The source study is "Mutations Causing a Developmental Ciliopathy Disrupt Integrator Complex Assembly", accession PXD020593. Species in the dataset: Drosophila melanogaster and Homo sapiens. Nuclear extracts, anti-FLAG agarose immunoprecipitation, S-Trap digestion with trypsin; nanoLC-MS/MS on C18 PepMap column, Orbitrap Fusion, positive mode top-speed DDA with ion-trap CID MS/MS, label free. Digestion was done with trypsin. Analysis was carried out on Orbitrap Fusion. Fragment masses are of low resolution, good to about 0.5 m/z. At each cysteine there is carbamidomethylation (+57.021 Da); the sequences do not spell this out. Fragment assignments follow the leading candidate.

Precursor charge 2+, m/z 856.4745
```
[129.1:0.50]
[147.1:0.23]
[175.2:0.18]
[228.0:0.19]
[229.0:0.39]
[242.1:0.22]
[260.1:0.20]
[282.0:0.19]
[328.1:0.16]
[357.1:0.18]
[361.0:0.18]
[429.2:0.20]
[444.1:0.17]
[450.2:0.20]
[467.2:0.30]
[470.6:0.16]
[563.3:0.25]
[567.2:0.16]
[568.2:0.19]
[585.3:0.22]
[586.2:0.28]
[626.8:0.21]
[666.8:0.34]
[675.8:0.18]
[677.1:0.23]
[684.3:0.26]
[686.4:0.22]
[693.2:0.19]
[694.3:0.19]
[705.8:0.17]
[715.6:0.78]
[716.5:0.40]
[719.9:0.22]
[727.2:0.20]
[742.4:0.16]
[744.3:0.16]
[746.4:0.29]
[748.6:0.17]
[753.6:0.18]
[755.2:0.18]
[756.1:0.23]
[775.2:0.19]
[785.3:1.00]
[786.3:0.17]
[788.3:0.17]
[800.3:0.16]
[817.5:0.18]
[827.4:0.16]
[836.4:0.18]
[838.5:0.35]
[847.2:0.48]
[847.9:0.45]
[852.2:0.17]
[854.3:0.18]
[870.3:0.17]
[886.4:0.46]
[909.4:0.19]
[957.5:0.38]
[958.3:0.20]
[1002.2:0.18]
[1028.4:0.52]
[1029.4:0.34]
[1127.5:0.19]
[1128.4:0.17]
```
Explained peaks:
m/z 147.1: y1 +K
m/z 260.1: y2 +L
m/z 785.3: y7
m/z 886.4: y8 +T
m/z 957.5: y9 +A
m/z 1028.4: y10 +A
m/z 1127.5: y11 +V
m/z 742.4: y14++ +IKD
m/z 229.0: b2 +EV
m/z 585.3: b5 +IKD
m/z 684.3: b6 +V
m/z 129.1: y1-H2O
m/z 242.1: y2-H2O
m/z 567.2: b5-H2O
m/z 568.2: b5-NH3
m/z 909.4: b9-H2O
m/z 847.2: prec-H2O++
m/z 786.3: y7 M+1
m/z 958.3: y9 M+1
m/z 1029.4: y10 M+1
Proposed peptide: EVIKDVAATPPTETLK
How sure: high, 99%
Competing matches: -
Elemental formula: C76H130N18O26; Theoretical neutral mass: 1710.9404 Da; Matched intensity: 39%; Backbone bonds with an ion: 8 of 15; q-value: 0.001; Source protein: Polycomb group protein Psc (Psc, P35820); Location: 536-551; Protein's organism: Drosophila melanogaster; Measured neutral mass: 1710.934 Da